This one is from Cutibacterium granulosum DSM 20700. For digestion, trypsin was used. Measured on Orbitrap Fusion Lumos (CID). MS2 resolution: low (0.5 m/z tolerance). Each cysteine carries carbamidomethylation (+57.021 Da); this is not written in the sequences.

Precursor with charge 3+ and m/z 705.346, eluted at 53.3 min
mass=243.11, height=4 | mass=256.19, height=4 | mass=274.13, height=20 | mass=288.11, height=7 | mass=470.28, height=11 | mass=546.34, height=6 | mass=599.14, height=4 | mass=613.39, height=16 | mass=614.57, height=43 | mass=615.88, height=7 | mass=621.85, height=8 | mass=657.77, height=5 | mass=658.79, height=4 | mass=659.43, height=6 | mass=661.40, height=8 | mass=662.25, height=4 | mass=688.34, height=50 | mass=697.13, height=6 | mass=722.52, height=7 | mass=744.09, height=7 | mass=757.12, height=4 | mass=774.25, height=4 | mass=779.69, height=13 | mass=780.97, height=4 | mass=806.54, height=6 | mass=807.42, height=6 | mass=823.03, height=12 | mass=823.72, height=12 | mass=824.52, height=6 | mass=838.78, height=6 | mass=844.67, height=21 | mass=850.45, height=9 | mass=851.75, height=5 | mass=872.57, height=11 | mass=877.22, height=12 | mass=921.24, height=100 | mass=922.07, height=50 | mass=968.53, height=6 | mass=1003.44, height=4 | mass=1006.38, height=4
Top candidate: SGEPVSAEDLHAAGAMTVIMK 99%
Explained intensity: 50%
Bonds covered: 8 of 20
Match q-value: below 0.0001
Source protein: Formate--tetrahydrofolate ligase (fhs, A0A9X5LTF9)
Residues the ladder does not order: S1-E3, P4-V5, E8-D9, L10-A13, M16-K21
Annotated peaks: y(18)++ at 921.24, y(18)+++ at 614.57, b(3) at 274.13, y(15)++ at 779.69, y(16)++ at 823.03, b(5) at 470.28, y(17)++ or b(9) at 872.57, y(8) at 850.45, b(14)++ at 661.40, y(12)++ at 621.85, y(14)++ at 744.09, y(6) at 722.52, b(15)++ at 697.13, b(3)-H2O at 256.19